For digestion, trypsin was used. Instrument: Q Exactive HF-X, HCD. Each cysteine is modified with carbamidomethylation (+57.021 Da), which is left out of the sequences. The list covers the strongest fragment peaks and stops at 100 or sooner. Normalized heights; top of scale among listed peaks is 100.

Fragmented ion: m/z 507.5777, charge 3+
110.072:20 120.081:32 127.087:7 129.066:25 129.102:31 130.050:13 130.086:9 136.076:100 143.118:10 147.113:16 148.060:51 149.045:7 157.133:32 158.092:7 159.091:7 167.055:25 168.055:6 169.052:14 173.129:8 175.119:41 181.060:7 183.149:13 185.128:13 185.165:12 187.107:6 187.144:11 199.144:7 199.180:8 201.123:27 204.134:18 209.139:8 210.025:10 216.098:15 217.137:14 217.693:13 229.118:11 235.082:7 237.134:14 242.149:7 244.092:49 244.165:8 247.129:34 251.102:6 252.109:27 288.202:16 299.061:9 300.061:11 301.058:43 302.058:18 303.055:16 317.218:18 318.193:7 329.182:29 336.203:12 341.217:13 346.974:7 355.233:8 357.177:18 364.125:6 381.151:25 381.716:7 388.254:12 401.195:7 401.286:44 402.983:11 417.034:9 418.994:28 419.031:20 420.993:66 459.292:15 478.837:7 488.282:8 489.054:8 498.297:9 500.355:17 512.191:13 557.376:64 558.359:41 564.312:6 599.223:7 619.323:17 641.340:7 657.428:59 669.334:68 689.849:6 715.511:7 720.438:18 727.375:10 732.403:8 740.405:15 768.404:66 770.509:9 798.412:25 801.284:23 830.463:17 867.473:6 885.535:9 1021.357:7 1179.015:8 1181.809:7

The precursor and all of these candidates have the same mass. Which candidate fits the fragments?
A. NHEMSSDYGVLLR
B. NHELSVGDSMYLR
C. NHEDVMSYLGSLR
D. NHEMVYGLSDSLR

A = NHEMSSDYGVLLR. b and y ions that find a matching peak: 12 for A, 5 for B, 4 for C and 5 for D.

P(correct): 0.99
Annotation: immonium Y (136.076); y5 (557.376); y3 (401.286); y1 (175.119); b2 (252.109); b3 (381.151); b7 (801.284); immonium H (110.072); y6 (720.438); y4 (500.355); y2 (288.202); b4 (512.191); b5 (599.223); b9 (1021.357); y1-NH3 (158.092); b2-NH3 (235.082); b3-NH3 (364.125)
Apparently also in the isolation window: GADIVVAAIGK, charge 2, m/z 507.30; its peaks: b2 (129.066); y1 (147.113); y2 (204.134); b3 (244.092); y3 (317.218); b4 (357.177); y4 (388.254); y5 (459.292); y6 (558.359); y7 (657.428); y8 (770.509); y9 (885.535)